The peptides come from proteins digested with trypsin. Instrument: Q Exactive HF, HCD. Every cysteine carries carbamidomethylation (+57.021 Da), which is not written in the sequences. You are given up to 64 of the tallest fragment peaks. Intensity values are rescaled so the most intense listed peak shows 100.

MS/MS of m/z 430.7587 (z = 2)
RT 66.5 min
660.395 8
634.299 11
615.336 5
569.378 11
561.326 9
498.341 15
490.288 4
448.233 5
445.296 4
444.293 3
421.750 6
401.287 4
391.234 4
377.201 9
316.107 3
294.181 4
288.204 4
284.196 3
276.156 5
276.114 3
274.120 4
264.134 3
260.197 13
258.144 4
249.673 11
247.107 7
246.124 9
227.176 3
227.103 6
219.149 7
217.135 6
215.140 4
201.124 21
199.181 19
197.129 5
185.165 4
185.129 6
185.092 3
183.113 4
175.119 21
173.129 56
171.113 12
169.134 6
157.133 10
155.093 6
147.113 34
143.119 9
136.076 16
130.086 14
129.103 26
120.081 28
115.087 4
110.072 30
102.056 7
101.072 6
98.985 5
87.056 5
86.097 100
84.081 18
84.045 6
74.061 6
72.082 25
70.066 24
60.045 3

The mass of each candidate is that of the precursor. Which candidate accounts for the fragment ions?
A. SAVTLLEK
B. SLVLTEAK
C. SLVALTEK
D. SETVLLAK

C - SLVALTEK.

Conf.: high
Explained peaks:
147.11: y1
276.16: y2
377.20: y3
490.29: y4
561.33: y5
660.40: y6
201.12: b2
129.10: y1-H2O
130.09: y1-NH3
258.14: y2-H2O
183.11: b2-H2O
60.05: a1
173.13: a2
421.75: parent-H2O^2
143.12: int(VA-CO)
157.13: int(AL-CO)
171.11: int(VA)
185.13: int(AL)
197.13: int(LT-H2O)
215.14: int(LT)
284.20: int(LVA)
72.08: immonium V
74.06: immonium T
84.05: immonium E-H2O
84.08: immonium K-NH3
86.10: immonium L/I
102.06: immonium E